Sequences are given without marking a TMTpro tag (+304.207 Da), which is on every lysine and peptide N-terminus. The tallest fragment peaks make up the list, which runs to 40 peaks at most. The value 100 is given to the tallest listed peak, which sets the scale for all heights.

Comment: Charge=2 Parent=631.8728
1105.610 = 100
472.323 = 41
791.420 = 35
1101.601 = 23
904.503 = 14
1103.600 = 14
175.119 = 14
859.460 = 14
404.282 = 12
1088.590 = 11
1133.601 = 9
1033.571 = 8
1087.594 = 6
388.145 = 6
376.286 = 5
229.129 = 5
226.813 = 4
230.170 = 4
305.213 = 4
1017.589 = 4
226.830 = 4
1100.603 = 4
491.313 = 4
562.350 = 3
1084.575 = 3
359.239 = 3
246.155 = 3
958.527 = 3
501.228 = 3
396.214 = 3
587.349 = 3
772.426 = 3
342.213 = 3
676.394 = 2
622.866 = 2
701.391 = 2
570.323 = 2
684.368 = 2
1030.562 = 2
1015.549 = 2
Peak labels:
m/z 175.119: y1 +R
m/z 246.155: y2 +A
m/z 359.239: y3 +I
m/z 472.323: y4 +I
m/z 587.349: y5 +D
m/z 701.391: y6 +N
m/z 772.426: y7 +A
m/z 859.460: y8 +S
m/z 404.282: b1 +V
m/z 491.313: b2 +S
m/z 562.350: b3 +A
m/z 676.394: b4 +N
m/z 791.420: b5 +D
m/z 904.503: b6 +I
m/z 1017.589: b7 +I
m/z 229.129: y2-NH3
m/z 342.213: y3-NH3
m/z 570.323: y5-NH3
m/z 684.368: y6-NH3
m/z 376.286: a1
m/z 622.866: parent-H2O++
m/z 388.145: internal SAND
m/z 305.213: cleaved tag
Best hit: VSANDIIAR
Confidence: 0.99
PTMs: only the fixed ones; Chemical formula: C48[13C]7H96N14[15N]2O17; Share of listed intensity explained: 48%; Taxon: Bdellovibrio bacteriovorus; Observed mass: 1261.731 Da

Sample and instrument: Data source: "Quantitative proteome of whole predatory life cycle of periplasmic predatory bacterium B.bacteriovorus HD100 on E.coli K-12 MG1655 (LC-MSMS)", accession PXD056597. This one is from Bdellovibrio bacteriovorus HD100. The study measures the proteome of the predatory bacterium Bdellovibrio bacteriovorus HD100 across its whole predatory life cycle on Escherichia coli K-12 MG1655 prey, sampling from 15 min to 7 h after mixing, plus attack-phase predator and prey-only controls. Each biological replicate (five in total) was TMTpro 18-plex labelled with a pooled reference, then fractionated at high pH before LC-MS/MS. Proteins were proteolysed with trypsin. Source instrument: Orbitrap Fusion Lumos.